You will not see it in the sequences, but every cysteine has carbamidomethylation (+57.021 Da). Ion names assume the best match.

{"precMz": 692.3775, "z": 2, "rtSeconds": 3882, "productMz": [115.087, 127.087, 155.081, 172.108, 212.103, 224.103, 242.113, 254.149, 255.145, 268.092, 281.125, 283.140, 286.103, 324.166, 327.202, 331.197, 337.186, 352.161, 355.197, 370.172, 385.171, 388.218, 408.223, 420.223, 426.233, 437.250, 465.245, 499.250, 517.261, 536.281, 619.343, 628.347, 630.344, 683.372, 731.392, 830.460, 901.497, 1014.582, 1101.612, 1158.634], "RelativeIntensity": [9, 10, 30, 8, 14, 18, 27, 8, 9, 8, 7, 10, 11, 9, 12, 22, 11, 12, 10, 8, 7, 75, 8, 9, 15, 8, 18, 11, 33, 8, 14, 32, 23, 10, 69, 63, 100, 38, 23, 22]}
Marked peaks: 127.087 [int GP-CO], 155.081 [int GP], 212.103 [int GPG], 224.103 [int PGS-H2O], 242.113 [int PGS], 255.145 [a(4)], 283.140 [b(4)], 331.197 [y(3)], 352.161 [b(5)-H2O], 355.197 [int PGSL], 370.172 [b(5)], 388.218 [y(4)], 426.233 [int PGSLA], 465.245 [b(6)-H2O], 499.250 [y(5)-H2O], 517.261 [y(5)], 536.281 [b(7)-H2O], 619.343 [y(13)-H2O 2+], 628.347 [y(13) 2+], 630.344 [y(6)], 683.372 [parent-H2O 2+], 731.392 [y(7)], 830.460 [y(8)], 901.497 [y(9)], 1014.582 [y(10)], 1101.612 [y(11)], 1158.634 [y(12)]
Shortlist:
  AGPGSLAVTIEGPSK - 99%
PTMs: none | Chemical formula: C60H102N16O21 | Calculated mass: 1382.7405 Da | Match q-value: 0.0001 | Organism: Sparus aurata | Measured neutral mass: 1382.740 Da | Residues whose order the peaks leave open: A1-G2, P13-K15

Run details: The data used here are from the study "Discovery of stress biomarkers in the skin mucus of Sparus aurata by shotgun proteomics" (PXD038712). Species: Sparus aurata. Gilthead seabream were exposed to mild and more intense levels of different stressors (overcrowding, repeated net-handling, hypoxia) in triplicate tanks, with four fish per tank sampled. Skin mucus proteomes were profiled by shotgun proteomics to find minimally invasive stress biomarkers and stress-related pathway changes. The proteins had been digested by trypsin. MS/MS acquired on Q Exactive.